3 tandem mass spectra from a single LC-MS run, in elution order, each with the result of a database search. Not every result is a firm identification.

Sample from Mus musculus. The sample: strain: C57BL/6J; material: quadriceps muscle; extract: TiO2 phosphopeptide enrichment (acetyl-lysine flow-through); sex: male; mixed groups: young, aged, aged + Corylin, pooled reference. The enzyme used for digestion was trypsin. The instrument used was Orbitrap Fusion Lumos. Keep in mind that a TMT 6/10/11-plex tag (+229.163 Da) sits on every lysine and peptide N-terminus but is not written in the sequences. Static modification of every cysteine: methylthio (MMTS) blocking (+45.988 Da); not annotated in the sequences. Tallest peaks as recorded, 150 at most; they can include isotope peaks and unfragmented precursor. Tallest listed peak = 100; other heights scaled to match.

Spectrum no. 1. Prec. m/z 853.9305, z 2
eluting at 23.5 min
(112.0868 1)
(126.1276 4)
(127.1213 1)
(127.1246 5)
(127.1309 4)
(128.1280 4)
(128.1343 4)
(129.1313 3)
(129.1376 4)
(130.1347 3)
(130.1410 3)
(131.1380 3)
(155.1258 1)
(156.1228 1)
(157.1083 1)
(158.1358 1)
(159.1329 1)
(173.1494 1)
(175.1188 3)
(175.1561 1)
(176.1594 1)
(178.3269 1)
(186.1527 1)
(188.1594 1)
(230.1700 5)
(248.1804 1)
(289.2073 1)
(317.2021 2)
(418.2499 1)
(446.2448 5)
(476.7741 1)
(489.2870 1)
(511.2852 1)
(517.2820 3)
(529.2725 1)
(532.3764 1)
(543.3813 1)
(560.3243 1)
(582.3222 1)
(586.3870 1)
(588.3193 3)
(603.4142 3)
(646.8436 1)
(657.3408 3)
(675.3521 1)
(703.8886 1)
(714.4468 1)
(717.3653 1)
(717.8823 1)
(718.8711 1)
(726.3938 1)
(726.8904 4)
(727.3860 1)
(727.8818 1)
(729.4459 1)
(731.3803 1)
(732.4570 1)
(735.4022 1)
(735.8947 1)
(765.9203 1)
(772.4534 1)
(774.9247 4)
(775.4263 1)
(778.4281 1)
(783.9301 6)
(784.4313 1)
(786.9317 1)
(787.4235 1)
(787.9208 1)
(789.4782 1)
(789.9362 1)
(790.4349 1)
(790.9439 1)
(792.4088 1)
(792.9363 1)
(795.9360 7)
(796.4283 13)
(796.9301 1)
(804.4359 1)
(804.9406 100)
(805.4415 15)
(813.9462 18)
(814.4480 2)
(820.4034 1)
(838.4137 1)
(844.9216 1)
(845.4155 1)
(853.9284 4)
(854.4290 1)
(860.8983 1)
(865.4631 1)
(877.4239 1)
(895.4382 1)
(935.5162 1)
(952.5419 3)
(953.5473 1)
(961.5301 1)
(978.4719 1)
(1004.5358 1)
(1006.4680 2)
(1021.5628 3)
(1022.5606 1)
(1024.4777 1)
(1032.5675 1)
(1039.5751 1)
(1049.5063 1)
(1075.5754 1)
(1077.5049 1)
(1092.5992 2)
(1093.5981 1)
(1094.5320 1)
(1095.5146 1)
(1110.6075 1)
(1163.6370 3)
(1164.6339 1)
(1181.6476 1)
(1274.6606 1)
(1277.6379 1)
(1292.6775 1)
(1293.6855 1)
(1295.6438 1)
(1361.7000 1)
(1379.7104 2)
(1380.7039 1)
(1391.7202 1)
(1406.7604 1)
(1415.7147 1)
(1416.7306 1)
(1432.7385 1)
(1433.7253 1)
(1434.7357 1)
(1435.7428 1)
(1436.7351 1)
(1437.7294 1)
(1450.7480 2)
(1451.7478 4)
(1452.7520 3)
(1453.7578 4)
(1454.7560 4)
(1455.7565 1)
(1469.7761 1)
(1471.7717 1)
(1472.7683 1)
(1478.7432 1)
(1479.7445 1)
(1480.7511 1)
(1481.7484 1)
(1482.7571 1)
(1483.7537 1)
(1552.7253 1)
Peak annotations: 175.1188 y1+ +R; 532.3764 y2+ +K; 603.4142 y3+ +A; 732.4570 y4+ +E; 789.4782 y5+ +G; 952.5419 y6+ +Y; 476.7741 y6++; 317.2021 b1+ +S; 157.1083 y1-H2O+; 586.3870 y3-NH3+; 714.4468 y4-H2O+; 772.4534 y5-NH3+; 935.5162 y6-NH3+; 1021.5628 y7-H3PO4+; 511.2852 y7-H3PO4++; 1092.5992 y8-H3PO4+; 1163.6370 y9-H3PO4+; 582.3222 y9-H3PO4++; 289.2073 a1+; 844.9216 parent-NH3++; 112.0868 imm R-NH3; 230.1700 intact tag; 126.1276 reporter ion; 127.1213 reporter ion; 127.1246 reporter ion; 127.1309 reporter ion; 128.1280 reporter ion; 128.1343 reporter ion; 129.1313 reporter ion; 129.1376 reporter ion; 130.1347 reporter ion; 130.1410 reporter ion; 131.1380 reporter ion; 953.5473 y6+ isotope; 1022.5606 y7-H3PO4+ isotope; 1093.5981 y8-H3PO4+ isotope; 1164.6339 y9-H3PO4+ isotope
Best candidate: SQAAS(ph)YGEAKR selected as M+1 - likely / S(ph)Q(deam)AASYGEAKR - long shot
Neutral mass: 1705.846 Da (M+1 peak)

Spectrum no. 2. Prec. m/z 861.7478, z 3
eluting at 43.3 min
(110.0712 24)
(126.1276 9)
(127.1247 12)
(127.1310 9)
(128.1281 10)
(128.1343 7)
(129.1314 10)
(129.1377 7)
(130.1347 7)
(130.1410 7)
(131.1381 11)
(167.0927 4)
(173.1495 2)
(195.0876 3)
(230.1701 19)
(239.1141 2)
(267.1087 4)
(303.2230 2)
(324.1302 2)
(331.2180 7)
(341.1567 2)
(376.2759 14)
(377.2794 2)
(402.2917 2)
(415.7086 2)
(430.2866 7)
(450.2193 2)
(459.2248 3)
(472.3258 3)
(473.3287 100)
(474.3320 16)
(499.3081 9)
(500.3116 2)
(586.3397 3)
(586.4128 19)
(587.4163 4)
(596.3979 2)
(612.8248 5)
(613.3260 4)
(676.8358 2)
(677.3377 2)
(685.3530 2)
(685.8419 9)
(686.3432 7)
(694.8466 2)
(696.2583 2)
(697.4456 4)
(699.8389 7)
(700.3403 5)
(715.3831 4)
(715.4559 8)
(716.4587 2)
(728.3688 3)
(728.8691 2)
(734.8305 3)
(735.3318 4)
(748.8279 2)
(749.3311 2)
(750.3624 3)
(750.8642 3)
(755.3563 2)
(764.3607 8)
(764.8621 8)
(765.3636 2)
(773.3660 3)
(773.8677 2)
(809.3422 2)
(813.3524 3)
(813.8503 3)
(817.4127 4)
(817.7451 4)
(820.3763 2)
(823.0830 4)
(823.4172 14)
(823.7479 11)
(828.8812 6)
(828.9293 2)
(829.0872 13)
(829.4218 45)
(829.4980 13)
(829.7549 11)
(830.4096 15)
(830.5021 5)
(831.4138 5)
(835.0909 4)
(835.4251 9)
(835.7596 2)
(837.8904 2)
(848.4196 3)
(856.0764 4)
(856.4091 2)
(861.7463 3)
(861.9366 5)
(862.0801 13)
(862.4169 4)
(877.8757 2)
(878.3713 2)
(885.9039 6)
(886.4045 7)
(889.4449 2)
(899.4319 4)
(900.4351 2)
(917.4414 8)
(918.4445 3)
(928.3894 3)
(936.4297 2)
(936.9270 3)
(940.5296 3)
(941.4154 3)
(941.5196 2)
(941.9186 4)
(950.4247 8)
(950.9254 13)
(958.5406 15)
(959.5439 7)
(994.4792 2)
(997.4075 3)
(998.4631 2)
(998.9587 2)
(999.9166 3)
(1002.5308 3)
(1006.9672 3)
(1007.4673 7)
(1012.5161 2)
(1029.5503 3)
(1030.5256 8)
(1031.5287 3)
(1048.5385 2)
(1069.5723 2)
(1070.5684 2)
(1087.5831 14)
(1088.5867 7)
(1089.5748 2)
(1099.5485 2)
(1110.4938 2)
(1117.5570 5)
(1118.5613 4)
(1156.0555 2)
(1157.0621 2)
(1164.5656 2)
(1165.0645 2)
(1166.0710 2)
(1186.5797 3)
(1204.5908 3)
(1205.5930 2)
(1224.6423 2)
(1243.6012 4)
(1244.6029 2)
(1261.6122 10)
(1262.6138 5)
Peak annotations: 376.2759 y1+ +K; 473.3287 y2+ +P; 586.4128 y3+ +L; 715.4559 y4+ +E; 829.4980 y5+ +N; 958.5406 y6+ +E; 1087.5831 y7+ +Q(deam); 1224.6423 y8+ +H; 612.8248 y8++; 728.3688 y11++ +SSG; 331.2180 b1+ +T; 430.2866 b2+ +V; 813.3524 b5+ +SS(ph)E; 928.3894 b6+ +D; 748.8279 b12++; 877.8757 b14++ +Q(deam)E; 697.4456 y4-H2O+; 940.5296 y6-H2O+; 941.5196 y6-NH3+; 1069.5723 y7-H2O+; 499.3081 b3-H2O+; 586.3397 b4-H3PO4+; 715.3831 b5-H3PO4+; 830.4096 b6-H3PO4+; 917.4414 b7-H3PO4+; 997.4075 b7-H2O+; 1030.5256 b8-H3PO4+; 1110.4938 b8-H2O+; 1117.5570 b9-H3PO4+; 1204.5908 b10-H3PO4+; 1261.6122 b11-H3PO4+; 699.8389 b12-H3PO4++; 764.3607 b13-H3PO4++; 828.8812 b14-H3PO4++; 885.9039 b15-H3PO4++; 950.4247 b16-H3PO4++; 1006.9672 b17-H3PO4++; 303.2230 a1+; 402.2917 a2+; 829.0872 parent-H3PO4+++; 856.0764 parent-NH3+++; 861.7463 parent+++; 167.0927 GH-CO internal; 195.0876 GH internal; 239.1141 HQ(deam)-CO internal; 267.1087 HQ(deam) internal; 324.1302 GHQ(deam) internal; 110.0712 imm H; 230.1701 intact tag; 126.1276 reporter ion; 127.1247 reporter ion; 127.1310 reporter ion; 128.1281 reporter ion; 128.1343 reporter ion; 129.1314 reporter ion; 129.1377 reporter ion; 130.1347 reporter ion; 130.1410 reporter ion; 131.1381 reporter ion; 377.2794 y1+ isotope; 474.3320 y2+ isotope; 500.3116 b3-H2O+ isotope; 587.4163 y3+ isotope; 613.3260 y8++ isotope; 700.3403 b12-H3PO4++ isotope; 716.4587 y4+ isotope; 728.8691 y11++ isotope; 749.3311 b12++ isotope; 764.8621 b13-H3PO4++ isotope; 765.3636 b13-H3PO4++ 2nd isotope; 830.5021 y5+ isotope; 831.4138 b6-H3PO4+ isotope; 856.4091 parent-NH3+++ isotope; 878.3713 b14++ isotope; 886.4045 b15-H3PO4++ isotope; 918.4445 b7-H3PO4+ isotope; 950.9254 b16-H3PO4++ isotope; 959.5439 y6+ isotope; 1031.5287 b8-H3PO4+ isotope; 1070.5684 y7-H2O+ isotope; 1088.5867 y7+ isotope; 1118.5613 b9-H3PO4+ isotope; 1205.5930 b10-H3PO4+ isotope; 1262.6138 b11-H3PO4+ isotope
Best candidate: TVSS(ph)EDSLSSGHQ(deam)ENELPK - very likely
Modifications: phosphorylation on S4 and deamidation on Q13; Calculated mass: 2582.2155 Da; Organism: Mus musculus; Neutral mass: 2582.222 Da

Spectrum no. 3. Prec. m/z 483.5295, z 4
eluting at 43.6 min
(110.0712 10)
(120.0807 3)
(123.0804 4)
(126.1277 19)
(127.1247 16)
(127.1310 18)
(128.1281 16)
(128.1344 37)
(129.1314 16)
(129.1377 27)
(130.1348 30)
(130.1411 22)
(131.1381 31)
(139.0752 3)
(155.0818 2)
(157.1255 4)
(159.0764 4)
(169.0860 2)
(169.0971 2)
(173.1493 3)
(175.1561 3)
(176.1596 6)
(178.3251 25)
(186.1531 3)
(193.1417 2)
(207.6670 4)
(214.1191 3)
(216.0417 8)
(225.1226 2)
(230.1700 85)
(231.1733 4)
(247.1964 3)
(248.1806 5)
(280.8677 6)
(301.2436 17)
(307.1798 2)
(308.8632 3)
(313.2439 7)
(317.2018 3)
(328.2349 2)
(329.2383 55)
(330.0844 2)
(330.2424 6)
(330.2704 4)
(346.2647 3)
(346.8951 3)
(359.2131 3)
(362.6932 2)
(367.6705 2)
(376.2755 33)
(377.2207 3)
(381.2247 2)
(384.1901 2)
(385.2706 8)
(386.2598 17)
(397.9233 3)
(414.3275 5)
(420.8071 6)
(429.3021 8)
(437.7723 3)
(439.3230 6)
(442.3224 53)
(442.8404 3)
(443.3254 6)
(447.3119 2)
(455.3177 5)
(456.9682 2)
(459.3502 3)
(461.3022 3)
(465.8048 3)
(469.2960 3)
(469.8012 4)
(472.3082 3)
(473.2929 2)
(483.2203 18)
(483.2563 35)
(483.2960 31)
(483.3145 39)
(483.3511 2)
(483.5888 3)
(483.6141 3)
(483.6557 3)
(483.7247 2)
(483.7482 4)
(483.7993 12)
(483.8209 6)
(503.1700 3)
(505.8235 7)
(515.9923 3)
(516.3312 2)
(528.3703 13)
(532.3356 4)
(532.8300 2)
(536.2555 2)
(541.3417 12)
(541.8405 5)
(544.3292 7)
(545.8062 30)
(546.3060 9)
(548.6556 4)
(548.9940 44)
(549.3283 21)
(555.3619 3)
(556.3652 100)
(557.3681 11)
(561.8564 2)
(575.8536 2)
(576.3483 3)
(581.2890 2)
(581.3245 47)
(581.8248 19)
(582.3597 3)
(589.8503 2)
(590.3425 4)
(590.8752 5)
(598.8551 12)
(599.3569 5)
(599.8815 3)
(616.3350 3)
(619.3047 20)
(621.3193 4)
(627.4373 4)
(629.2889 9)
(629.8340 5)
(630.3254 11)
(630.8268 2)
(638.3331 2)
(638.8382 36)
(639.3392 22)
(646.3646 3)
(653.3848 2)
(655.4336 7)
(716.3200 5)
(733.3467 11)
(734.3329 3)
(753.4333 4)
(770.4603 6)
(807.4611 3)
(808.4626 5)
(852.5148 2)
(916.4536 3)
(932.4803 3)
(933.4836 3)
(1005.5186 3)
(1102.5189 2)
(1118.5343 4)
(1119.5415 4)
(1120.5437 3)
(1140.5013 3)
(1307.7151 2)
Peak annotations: 376.2755 y1+ +K; 619.3047 y2+ +Y(ph); 733.3467 y3+ +N; 545.8062 y4++ +K; 581.3245 y5++ +A; 638.8382 y6++ +N(deam); 329.2383 b1+ +V; 442.3224 b2+ +I; 556.3652 b3+ +N; 655.4336 b4+ +V; 770.4603 b5+ +N(deam); 599.8815 b7++ +AK; 716.3200 y3-NH3+; 630.3254 y6-NH3++; 753.4333 b5-NH3+; 590.8752 b7-H2O++; 301.2436 a1+; 414.3275 a2+; 528.3703 a3+; 627.4373 a4+; 214.1191 NV internal; 429.3021 AK internal; 472.3082 KN internal; 544.3292 N(deam)AK internal; 216.0417 imm Y(ph); 230.1700 intact tag; 126.1277 reporter ion; 127.1247 reporter ion; 127.1310 reporter ion; 128.1281 reporter ion; 128.1344 reporter ion; 129.1314 reporter ion; 129.1377 reporter ion; 130.1348 reporter ion; 130.1411 reporter ion; 131.1381 reporter ion; 231.1733 intact tag isotope; 330.2424 b1+ isotope; 443.3254 b2+ isotope; 546.3060 y4++ isotope; 557.3681 b3+ isotope; 581.8248 y5++ isotope; 630.8268 y6-NH3++ isotope; 639.3392 y6++ isotope
Best candidate: VINVN(deam)AKNY(ph)K - very likely
Modifications: deamidation on N5 and phosphorylation on Y9; Calculated mass: 1930.0898 Da; Organism: Mus musculus; Neutral mass: 1930.089 Da